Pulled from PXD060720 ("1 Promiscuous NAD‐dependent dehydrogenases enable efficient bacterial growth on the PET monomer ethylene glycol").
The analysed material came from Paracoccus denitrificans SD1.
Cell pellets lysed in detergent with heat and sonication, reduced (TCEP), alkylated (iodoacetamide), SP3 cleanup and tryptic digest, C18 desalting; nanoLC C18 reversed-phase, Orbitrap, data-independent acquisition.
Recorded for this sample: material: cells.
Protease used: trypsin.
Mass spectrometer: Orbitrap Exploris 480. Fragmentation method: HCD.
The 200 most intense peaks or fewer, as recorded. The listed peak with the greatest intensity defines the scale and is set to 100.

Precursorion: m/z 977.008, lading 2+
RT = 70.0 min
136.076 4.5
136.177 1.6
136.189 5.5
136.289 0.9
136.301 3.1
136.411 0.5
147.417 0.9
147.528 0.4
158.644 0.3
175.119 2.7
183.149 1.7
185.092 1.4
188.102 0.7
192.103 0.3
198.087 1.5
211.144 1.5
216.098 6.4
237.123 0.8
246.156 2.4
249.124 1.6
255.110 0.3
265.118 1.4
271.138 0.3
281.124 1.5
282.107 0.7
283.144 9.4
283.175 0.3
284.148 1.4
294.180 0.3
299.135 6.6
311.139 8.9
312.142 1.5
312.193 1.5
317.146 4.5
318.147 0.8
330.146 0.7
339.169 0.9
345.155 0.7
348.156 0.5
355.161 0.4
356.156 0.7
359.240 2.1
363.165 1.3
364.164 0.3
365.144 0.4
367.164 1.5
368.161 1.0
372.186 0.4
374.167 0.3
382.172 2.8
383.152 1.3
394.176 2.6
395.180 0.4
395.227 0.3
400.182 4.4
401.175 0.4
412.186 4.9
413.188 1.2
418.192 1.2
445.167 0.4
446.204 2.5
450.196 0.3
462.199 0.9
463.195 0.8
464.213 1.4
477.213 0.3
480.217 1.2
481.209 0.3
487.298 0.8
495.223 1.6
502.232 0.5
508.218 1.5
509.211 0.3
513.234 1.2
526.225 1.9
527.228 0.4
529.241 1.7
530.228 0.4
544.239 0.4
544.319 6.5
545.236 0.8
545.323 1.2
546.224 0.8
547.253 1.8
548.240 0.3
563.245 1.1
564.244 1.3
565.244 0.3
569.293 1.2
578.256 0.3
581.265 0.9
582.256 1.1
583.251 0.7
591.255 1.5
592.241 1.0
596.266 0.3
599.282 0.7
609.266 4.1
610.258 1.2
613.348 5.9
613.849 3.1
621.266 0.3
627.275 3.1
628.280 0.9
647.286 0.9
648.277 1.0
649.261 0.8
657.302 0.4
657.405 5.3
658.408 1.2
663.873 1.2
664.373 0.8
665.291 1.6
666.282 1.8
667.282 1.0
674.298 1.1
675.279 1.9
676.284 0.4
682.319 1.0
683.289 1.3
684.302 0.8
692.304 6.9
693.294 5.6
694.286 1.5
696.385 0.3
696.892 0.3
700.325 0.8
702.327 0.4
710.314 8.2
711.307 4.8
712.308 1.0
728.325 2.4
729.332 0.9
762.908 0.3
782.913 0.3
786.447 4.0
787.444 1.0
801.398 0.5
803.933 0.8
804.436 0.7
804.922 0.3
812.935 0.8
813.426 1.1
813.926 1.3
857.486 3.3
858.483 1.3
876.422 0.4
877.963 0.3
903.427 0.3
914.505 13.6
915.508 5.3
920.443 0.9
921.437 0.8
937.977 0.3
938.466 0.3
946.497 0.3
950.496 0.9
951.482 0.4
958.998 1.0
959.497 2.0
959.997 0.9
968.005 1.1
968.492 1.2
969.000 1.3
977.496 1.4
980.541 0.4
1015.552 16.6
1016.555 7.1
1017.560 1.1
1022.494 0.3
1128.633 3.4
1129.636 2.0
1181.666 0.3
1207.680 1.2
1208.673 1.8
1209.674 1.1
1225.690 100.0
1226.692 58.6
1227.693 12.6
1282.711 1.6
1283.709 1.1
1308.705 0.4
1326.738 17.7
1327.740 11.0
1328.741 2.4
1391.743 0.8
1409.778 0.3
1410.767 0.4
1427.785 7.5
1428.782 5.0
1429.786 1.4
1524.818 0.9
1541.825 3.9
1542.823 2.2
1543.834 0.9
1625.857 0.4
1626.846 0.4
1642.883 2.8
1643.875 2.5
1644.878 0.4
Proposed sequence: YFTNTTPITGAEIGQIAR
Probability: 99%
PTMs: none
Matched intensity: 78%
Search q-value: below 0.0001
Precursor neutral mass: 1952.001 Da
Order not fixed by the main ion series: Y1-F2
Fragment assignments: y12+ (1225.690) | y12+ isotope (1226.692) | y13+ (1326.738) | y10+ (1015.552) | y9+ (914.505) | y12+ 2nd isotope (1227.693) | y13+ isotope (1327.740) | a2+ (283.144) | b2+ (311.139) | b6-H2O+ (710.314) | y14+ (1427.785) | y10+ isotope (1016.555) | internal TNT-H2O (299.135) | y5+ (544.319) | internal TN (216.098) | y12++ (613.348) | y9+ isotope (915.508) | y6+ (657.405) | y14+ isotope (1428.782) | b3+ (412.186) | internal TNT (317.146) | immonium Y (136.076) | b5-H2O+ (609.266) | y7+ (786.447) | y15+ (1541.825) | y11+ (1128.633) | y8+ (857.486) | y12++ isotope (613.849) | b5+ (627.275) | y16+ (1642.883) | y1+ (175.119) | b3-H2O+ (394.176) | y16+ isotope (1643.875) | b6+ (728.325) | y2+ (246.156) | y13+ 2nd isotope (1328.741) | y15+ isotope (1542.823) | y3+ (359.240) | y11+ isotope (1129.636) | b4+ (526.225) | y12-NH3+ (1208.673) | internal PI-CO (183.149) | internal FT (249.124) | b2+ isotope (312.142) | internal PI (211.144) | internal TN-H2O (198.087) | internal TPI (312.193) | b4-H2O+ (508.218) | a2+ isotope (284.148) | internal FTNT (464.213) | y14+ 2nd isotope (1429.786) | y16-NH3++ isotope (813.926) | y8+ isotope (858.483) | precursor-NH3++ isotope (969.000) | internal FTN (363.165) | y13++ (663.873) | y5+ isotope (545.323) | y6+ isotope (658.408) | internal TNTT (418.192) | precursor-NH3++ (968.492) | b3+ isotope (413.188) | internal PITGAE (569.293) | y12-H2O+ (1207.680) | y12-NH3+ isotope (1209.674) | y16-NH3++ (813.426) | y10+ 2nd isotope (1017.560) | precursor-H2O++ (968.005) | y7+ isotope (787.444) | b5+ isotope (628.280) | y15+ 2nd isotope (1543.834) | b6+ isotope (729.332) | b8-H2O+ (920.443) | y4+ (487.298) | y13++ isotope (664.373) | internal TNT isotope (318.147) | y16-H2O++ (812.935) | internal TN-CO (188.102) | a5+ (599.282) | internal FTN-H2O (345.155) | y16-NH3+ (1625.857) | b4+ isotope (527.228) | y14-NH3+ (1410.767) | b3-H2O+ isotope (395.180) | y16+ 2nd isotope (1644.878) | b8+ (938.466) | y14-H2O+ (1409.778) | internal TPI-H2O (294.180) | y15-NH3++ (762.908)